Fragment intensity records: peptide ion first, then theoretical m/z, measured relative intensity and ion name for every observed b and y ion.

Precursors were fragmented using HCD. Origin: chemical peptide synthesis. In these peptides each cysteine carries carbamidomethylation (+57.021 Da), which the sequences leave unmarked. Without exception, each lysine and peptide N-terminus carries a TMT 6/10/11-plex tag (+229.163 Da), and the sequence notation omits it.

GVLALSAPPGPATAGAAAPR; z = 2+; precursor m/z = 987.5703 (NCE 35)
(175.12, 3) y1
(272.17, 6) y2
(287.19, 14) b1
(343.21, 3) y3
(386.26, 37) b2
(414.25, 3) y4
(485.28, 1) y5
(499.34, 40) b3
(518.78, 3) y12++
(542.30, 4) y6
(567.31, 16) y13++
(570.38, 59) b4
(613.34, 4) y7
(683.47, 35) b5
(714.39, 3) y8
(770.50, 48) b6
(785.43, 1) y9
(841.53, 31) b7
(882.48, 6) y10
(938.59, 2) b8
(939.50, 9) y11
(1036.55, 21) y12
(1092.66, 2) b10
(1133.61, 100) y13
(1204.64, 21) y14
(1291.68, 36) y15
(1404.76, 19) y16
(1475.80, 17) y17
(1588.88, 12) y18
(1687.95, 2) y19
(1800.02, 1) b19

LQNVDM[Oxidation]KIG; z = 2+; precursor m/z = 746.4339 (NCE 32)
(343.25, 63) b1
(471.31, 40) b2
(546.38, 11) y3
(585.36, 25) b3
(652.38, 30) b7++
(684.42, 22) b4
(693.42, 43) y4
(708.92, 33) b8++
(799.45, 100) b5
(808.44, 11) y5
(907.51, 7) y6
(946.49, 7) b6
(1021.55, 10) y7
(1149.61, 12) y8

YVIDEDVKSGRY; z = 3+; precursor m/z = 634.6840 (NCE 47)
(338.18, 7) y2
(393.23, 100) b1
(395.20, 7) y3
(469.78, 8) y6++
(482.24, 14) y4
(492.30, 70) b2
(605.39, 20) b3
(720.41, 55) b4
(849.46, 10) b5
(938.56, 10) y6
(964.48, 38) b6
(1063.55, 3) b7
(1297.66, 5) y9
(1410.74, 4) y10

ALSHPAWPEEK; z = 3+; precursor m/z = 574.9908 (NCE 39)
(301.21, 13) b1
(319.69, 100) b4++
(366.21, 26) y4++
(368.22, 24) b5++
(376.28, 26) y1
(403.74, 56) b6++
(414.29, 19) b2
(459.25, 3) y5++
(496.78, 2) b7++
(501.32, 45) b3
(505.32, 25) y2
(634.36, 16) y3
(638.38, 52) b4
(731.41, 69) y4
(735.44, 1) b5
(806.47, 4) b6
(917.49, 9) y5
(988.53, 2) y6
(1085.58, 1) y7

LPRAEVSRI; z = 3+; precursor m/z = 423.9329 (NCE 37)
(132.10, 7) y1
(288.20, 3) y2
(298.71, 30) b3++
(334.23, 2) b4++
(343.25, 100) b1
(375.24, 21) y3
(398.75, 52) b5++
(440.31, 2) b2
(448.28, 16) b6++
(464.27, 28) y8++
(474.30, 28) y4
(491.80, 25) b7++
(603.35, 13) y5
(674.38, 18) y6

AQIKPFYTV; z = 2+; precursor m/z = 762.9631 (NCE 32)
(219.13, 5) y2
(301.21, 25) b1
(382.20, 3) y3
(429.27, 26) b2
(450.31, 74) b4++
(498.83, 5) b5++
(542.35, 18) b3
(572.37, 57) b6++
(626.32, 14) y5
(653.90, 100) b7++
(704.42, 67) b8++
(899.61, 18) b4
(983.58, 16) y6
(1096.66, 5) y7
(1143.73, 2) b6
(1224.72, 8) y8
(1306.79, 1) b7

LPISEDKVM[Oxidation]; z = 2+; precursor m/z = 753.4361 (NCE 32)
(166.05, 1) y1
(343.25, 100) b1
(440.31, 3) b2
(553.39, 8) b3
(582.31, 8) y8++
(621.38, 20) b7++
(622.38, 11) y3
(640.42, 3) b4
(670.91, 29) b8++
(737.41, 4) y4
(769.47, 5) b5
(866.45, 2) y5
(884.49, 29) b6
(953.48, 10) y6
(1066.57, 3) y7
(1163.62, 55) y8

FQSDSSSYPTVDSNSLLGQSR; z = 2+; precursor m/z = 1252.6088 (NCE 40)
(175.12, 19) y1
(262.15, 6) y2
(377.24, 39) b1
(390.21, 3) y3
(447.23, 18) y4
(505.30, 27) b2
(560.32, 12) y5
(592.33, 13) b3
(673.40, 9) y6
(707.36, 58) b4
(760.43, 9) y7
(794.39, 16) b5
(874.47, 5) y8
(881.42, 24) b6
(961.51, 100) y9
(968.45, 32) b7
(1076.53, 12) y10
(1131.52, 30) b8
(1175.60, 5) y11
(1276.65, 5) y12
(1329.62, 6) b10
(1373.70, 39) y13
(1536.77, 8) y14
(1543.71, 7) b12
(1623.80, 6) y15
(1710.83, 5) y16
(1797.86, 18) y17

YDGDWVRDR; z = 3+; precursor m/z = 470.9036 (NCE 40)
(175.12, 94) y1
(223.63, 2) y3++
(273.16, 6) y4++
(290.15, 24) y2
(366.20, 85) y5++
(393.23, 18) b1
(423.71, 1) y6++
(446.25, 2) y3
(452.23, 37) y7++
(508.26, 49) b2
(509.74, 6) y8++
(545.32, 3) y4
(561.28, 2) b7++
(565.28, 24) b3
(680.31, 100) b4
(731.39, 2) y5
(866.39, 8) b5
(965.46, 2) b6